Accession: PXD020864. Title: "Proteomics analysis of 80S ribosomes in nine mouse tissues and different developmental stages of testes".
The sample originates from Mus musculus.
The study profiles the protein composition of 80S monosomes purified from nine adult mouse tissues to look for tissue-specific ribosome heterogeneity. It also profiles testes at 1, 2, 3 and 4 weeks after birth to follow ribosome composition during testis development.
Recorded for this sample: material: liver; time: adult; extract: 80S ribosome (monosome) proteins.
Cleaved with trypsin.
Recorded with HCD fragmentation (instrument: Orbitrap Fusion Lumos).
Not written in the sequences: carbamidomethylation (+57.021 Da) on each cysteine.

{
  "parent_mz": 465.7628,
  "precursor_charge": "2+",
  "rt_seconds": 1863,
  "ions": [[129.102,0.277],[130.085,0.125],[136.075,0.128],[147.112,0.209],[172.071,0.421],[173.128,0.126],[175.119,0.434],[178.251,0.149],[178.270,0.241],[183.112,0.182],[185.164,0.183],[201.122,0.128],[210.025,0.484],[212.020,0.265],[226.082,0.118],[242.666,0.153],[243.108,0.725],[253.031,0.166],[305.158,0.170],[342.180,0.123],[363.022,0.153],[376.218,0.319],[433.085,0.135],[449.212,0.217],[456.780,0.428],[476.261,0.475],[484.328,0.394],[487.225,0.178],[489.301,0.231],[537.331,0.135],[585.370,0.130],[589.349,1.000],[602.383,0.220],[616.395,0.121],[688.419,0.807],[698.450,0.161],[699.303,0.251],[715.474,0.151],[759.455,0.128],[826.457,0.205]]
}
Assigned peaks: [(172.07, "b2+"), (175.12, "y1+"), (226.08, "b3-NH3+"), (243.11, "b3+"), (342.18, "b4+"), (476.26, "y4+"), (589.35, "y5+"), (688.42, "y6+"), (759.46, "y7+")]
Plausible peptides:
1) NGAVIMAVR (99%)
Theoretical neutral mass: 929.5117 Da | Precursor error: -0.7 ppm | Explained intensity: 40% | Protein match: Peroxiredoxin-like 2A (Prxl2a, Q9CYH2) | Position in protein: 62-70 | Taxon: Mus musculus | Neutral mass: 929.511 Da | Residues the ladder does not order: N1-G2, M6-V8